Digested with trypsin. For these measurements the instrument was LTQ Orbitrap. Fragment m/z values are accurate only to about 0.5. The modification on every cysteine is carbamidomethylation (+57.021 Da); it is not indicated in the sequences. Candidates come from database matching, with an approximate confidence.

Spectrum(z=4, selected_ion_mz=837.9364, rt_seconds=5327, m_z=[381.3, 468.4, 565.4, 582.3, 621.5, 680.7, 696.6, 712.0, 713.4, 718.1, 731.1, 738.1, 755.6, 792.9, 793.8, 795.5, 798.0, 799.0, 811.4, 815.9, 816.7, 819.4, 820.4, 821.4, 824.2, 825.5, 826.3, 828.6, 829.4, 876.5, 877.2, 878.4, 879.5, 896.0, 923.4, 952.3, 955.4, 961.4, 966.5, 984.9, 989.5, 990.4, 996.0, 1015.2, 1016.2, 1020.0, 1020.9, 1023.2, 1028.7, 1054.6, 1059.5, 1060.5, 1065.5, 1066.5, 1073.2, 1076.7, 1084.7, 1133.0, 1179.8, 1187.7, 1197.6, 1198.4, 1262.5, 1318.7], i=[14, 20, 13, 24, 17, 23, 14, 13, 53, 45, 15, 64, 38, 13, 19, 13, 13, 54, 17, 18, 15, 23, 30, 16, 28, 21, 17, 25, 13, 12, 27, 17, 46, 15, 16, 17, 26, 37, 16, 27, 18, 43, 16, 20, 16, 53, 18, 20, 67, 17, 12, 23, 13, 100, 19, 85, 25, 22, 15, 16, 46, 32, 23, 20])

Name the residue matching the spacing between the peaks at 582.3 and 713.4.
It works out to 131.1, which fits methionine (M) (residue mass 131.0).

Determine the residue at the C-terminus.
Lysine, written K.

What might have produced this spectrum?
IVK(+6.02)PNGEK(+6.02)PDEFESGISQALLELEMNSDLK(+6.02)
Chance of being right: 0.99

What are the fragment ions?
y3 (381.3); y4 (468.4); y5 (582.3); y6 (713.4); y8 (955.4); y9 (1084.7); y10 (1197.6); y13++ (755.6); y19++ (1065.5); y21++ (1187.7); b15++ (820.4); b16++ (877.2); b19++ (1020.0); b20++ (1076.7); b20+++ (718.1); b24++ (1318.7); b24+++ (879.5); b26+++ (961.4); b27+++ (990.4); b28+++ (1028.7); b29+++ (1066.5); b22+++ or y14++ (799.0)